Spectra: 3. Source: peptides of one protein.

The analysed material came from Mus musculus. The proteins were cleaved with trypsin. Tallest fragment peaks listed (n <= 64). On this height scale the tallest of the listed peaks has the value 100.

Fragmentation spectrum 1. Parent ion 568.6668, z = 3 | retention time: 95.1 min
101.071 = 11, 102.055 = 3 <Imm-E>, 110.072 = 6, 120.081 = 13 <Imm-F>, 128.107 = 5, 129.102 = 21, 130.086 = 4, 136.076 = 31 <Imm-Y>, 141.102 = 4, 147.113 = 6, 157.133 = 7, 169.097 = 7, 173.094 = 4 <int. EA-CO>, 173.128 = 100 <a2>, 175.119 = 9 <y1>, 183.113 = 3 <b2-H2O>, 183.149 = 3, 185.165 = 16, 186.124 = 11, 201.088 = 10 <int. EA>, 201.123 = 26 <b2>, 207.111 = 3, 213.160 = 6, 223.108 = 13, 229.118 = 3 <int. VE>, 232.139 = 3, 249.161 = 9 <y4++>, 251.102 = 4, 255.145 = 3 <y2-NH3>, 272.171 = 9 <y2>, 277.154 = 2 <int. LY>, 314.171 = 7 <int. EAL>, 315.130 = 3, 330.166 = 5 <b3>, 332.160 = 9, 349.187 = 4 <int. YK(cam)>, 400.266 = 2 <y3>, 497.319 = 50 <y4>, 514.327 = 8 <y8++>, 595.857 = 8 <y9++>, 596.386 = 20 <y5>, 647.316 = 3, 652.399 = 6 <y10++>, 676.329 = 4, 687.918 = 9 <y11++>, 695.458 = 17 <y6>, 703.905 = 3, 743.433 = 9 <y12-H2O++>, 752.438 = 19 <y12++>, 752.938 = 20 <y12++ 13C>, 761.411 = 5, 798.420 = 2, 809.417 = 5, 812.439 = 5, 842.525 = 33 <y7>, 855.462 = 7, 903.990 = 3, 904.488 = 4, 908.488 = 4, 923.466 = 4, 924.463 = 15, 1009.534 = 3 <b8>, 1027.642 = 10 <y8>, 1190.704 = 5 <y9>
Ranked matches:
1. TVEALYK(cam)FVVPKPR: 0.90

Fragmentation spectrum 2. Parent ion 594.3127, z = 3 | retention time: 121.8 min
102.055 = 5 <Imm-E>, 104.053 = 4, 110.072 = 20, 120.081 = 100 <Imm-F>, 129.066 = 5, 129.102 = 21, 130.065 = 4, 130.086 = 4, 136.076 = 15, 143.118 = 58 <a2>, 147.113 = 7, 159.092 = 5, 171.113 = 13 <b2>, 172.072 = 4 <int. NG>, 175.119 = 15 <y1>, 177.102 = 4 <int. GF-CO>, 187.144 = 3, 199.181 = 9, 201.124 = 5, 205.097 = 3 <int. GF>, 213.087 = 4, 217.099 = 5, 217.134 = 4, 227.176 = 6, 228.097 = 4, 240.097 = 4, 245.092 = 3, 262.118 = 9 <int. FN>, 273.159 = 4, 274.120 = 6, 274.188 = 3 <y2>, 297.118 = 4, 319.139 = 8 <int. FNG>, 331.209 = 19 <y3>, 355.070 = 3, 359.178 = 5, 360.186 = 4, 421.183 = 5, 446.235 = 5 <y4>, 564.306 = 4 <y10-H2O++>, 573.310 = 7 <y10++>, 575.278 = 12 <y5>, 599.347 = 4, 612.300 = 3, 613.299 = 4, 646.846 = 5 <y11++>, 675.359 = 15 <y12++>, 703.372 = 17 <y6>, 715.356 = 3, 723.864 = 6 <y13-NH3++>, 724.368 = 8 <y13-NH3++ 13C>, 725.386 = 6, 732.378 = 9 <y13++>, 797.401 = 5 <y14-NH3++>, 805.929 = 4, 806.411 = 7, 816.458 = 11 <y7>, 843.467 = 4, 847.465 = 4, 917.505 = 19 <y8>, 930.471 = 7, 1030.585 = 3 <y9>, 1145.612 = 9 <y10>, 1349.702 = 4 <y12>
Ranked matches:
1. GIFNGFS(fo)ITLKEDGVR: 0.90

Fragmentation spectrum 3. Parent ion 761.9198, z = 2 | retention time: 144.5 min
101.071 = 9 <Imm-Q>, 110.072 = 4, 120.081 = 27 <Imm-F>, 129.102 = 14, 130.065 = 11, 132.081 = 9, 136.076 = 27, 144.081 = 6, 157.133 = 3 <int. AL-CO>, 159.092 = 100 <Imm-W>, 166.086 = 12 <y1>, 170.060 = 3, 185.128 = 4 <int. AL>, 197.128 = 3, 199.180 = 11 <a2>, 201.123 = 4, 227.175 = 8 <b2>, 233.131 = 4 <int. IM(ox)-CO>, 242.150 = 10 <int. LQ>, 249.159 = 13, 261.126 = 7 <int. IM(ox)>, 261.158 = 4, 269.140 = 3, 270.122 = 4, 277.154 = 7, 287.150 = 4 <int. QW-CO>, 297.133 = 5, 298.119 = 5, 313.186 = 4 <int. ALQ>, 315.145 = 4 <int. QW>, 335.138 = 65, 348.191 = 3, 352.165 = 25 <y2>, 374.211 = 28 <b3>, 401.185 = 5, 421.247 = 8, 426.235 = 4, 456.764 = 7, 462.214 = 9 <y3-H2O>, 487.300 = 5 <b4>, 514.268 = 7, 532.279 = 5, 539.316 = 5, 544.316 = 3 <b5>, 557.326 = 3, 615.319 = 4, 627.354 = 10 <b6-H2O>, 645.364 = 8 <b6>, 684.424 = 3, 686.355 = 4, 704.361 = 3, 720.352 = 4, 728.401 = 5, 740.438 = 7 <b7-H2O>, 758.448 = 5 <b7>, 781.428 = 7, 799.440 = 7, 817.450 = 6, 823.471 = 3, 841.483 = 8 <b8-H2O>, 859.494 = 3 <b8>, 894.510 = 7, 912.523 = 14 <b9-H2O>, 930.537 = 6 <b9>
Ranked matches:
1. IIM(ox)IGTLTALQWF: 0.99

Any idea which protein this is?
Solute carrier family 25 member 3 (Slc25a3, Q8VEM8).

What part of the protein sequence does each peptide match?
GIFNGFSITLKEDGVR (97-112), TVEALYKFVVPKPR (236-249), IIMIGTLTALQWF (314-326).

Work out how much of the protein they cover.
12% coverage, from 43 of 357 residues.